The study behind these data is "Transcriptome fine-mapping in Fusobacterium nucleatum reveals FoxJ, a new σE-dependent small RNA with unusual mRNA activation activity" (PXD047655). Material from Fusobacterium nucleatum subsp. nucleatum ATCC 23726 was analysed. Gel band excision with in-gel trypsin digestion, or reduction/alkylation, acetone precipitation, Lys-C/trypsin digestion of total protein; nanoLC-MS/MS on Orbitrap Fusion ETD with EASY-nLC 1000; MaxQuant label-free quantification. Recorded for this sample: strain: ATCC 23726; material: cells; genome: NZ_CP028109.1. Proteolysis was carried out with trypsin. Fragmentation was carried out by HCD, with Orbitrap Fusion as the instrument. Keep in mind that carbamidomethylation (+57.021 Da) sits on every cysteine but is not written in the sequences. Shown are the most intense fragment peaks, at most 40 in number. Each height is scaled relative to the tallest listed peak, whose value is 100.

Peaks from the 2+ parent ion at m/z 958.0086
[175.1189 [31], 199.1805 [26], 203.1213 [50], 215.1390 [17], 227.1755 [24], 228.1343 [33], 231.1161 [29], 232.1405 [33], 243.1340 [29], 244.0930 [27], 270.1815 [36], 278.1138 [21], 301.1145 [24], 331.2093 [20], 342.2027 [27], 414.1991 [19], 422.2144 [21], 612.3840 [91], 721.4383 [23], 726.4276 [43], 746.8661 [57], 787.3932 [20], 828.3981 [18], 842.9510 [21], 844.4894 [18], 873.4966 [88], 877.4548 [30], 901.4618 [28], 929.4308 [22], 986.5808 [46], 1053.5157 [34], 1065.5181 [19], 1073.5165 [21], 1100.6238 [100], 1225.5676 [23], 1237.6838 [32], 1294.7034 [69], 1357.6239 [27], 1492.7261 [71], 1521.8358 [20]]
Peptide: MVYGGLGHNIFNPALVGR
Reliability: secure, 99%
Elemental formula: C87H135N25O22S; Calculated monoisotopic mass: 1913.9934 Da; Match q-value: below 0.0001; Species: Fusobacterium nucleatum; Residues the ladder does not order: M1-V2, G4-L6, P13-L15
Annotation: [(1100.6238, "y10"), (612.3840, "y6"), (873.4966, "y8"), (1294.7034, "y12"), (203.1213, "a2"), (986.5808, "y9"), (726.4276, "y7"), (270.1815, "internal LVG"), (228.1343, "internal NI"), (232.1405, "y2"), (1237.6838, "y11"), (175.1189, "y1"), (231.1161, "b2"), (929.4308, "b9"), (278.1138, "internal YGG"), (842.9510, "y16++"), (422.2144, "internal LGHN"), (331.2093, "y3"), (1521.8358, "y15")]